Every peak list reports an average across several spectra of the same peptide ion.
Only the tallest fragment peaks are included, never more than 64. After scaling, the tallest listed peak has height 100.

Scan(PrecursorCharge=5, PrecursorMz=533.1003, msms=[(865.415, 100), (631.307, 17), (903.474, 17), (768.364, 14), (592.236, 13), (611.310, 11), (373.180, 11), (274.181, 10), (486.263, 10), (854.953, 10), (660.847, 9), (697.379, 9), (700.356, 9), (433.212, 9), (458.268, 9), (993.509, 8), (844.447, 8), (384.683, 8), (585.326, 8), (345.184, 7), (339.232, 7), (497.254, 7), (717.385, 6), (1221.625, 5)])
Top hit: GLTLTLEKPGAFLVDLKPHNQDVR
How sure: 90%
Alternatives: -
PTMs: none
Formula: C120H197N33O35
Matched intensity: 87%
Bonds covered: 10 of 23
Residues whose order the peaks leave open: G1-K8, G10-F12, D15-L16, N20-D22, V23-R24
Fragment annotation: 274.181 -> y2, 339.232 -> internal LKP, 373.180 -> internal PGAF, 384.683 -> y6(2+), 433.212 -> y7(2+), 486.263 -> internal PGAFL, 497.254 -> y8(2+), 585.326 -> internal PGAFLV, 592.236 -> internal PHNQD, 611.310 -> y10(2+), 631.307 -> y5, 660.847 -> y11(2+), 717.385 -> y12(2+), 768.364 -> y6, 854.953 -> y15(2+), 865.415 -> y7, 903.474 -> y16(2+), 993.509 -> y8, 1221.625 -> y10

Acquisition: The sample was obtained from Zea mays. Fragmented using CID.